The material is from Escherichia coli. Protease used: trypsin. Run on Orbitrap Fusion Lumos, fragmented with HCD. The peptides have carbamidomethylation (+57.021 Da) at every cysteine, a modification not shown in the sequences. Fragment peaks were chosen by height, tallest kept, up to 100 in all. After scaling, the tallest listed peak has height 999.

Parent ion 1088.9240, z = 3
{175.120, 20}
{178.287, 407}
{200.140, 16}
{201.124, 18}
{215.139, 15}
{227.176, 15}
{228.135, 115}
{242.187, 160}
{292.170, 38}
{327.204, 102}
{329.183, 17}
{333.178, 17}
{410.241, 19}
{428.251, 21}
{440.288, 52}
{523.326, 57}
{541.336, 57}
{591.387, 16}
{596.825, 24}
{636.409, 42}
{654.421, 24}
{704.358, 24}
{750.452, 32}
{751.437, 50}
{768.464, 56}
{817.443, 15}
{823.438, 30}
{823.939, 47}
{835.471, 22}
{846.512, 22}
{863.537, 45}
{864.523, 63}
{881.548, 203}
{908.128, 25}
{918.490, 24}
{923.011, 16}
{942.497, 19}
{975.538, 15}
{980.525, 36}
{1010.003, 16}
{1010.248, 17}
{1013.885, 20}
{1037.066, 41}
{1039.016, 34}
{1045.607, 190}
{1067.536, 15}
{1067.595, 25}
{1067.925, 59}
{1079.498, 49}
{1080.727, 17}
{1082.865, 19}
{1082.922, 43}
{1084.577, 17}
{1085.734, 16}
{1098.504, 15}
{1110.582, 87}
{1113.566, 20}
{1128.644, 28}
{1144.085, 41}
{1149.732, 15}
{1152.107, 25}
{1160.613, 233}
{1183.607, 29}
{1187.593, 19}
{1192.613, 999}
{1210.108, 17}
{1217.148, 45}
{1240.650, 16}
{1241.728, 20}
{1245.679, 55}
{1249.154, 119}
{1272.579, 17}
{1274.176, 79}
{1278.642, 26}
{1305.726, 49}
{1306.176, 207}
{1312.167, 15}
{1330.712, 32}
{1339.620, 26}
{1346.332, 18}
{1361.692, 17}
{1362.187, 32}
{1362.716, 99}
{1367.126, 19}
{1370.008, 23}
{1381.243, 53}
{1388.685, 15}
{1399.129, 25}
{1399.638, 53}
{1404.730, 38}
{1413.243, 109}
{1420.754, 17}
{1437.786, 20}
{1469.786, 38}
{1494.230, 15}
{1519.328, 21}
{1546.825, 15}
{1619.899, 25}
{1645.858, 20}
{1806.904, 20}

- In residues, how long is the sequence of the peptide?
  Peptide length = 28 residues.

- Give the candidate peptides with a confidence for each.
  - LNVLTLNLPPLRDCPQDIM[Oxidation]PLTELFVAR [near certain]

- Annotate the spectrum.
  - 175.120: y1
- 200.140: a2
- 215.139: internal LT
- 228.135: b2
- 327.204: b3
- 329.183: internal TLN
- 428.251: internal NVLT
- 440.288: b4
- 523.326: b5-H2O
- 541.336: b5
- 596.825: y10 2+
- 636.409: b6-H2O
- 654.421: b6
- 750.452: b7-H2O
- 751.437: b7-NH3
- 768.464: b7
- 823.438: y14 2+
- 823.939: y14 2+ isotope
- 835.471: y7
- 863.537: b8-H2O
- 864.523: b8-NH3
- 881.548: b8
- 923.011: b16 2+
- 980.525: b17 2+
- 1037.066: b18 2+
- 1039.016: y17 2+
- 1045.607: y9
- 1067.595: prec-CH4SO 3+
- 1067.925: prec-CH4SO 3+ isotope
- 1082.922: prec-H2O 3+
- 1110.582: b19 2+
- 1128.644: y10-CH4SO
- 1144.085: y19 2+
- 1160.613: y20-CH4SO 2+
- 1183.607: y20-H2O 2+
- 1192.613: y20 2+
- 1217.148: y21-CH4SO 2+
- 1240.650: y21-NH3 2+
- 1241.728: y11-CH4SO
- 1249.154: y21 2+
- 1274.176: y22-CH4SO 2+
- 1305.726: y11
- 1306.176: y22 2+
- 1330.712: y23-CH4SO 2+
- 1362.716: y23 2+
- 1381.243: y24-CH4SO 2+
- 1404.730: y24-NH3 2+
- 1413.243: y24 2+
- 1420.754: y12
- 1437.786: y25-CH4SO 2+
- 1469.786: y25 2+
- 1519.328: y26 2+
- 1619.899: b14
- 1645.858: y14

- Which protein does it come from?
  HTH-type transcriptional regulatory protein TyrR (tyrR, P07604), residues 360 to 387.

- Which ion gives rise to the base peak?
  The peak at m/z 1192.613 is y20 2+: the last 20 residues (PPLRDCPQDIMPLTELFVAR), charge 2+.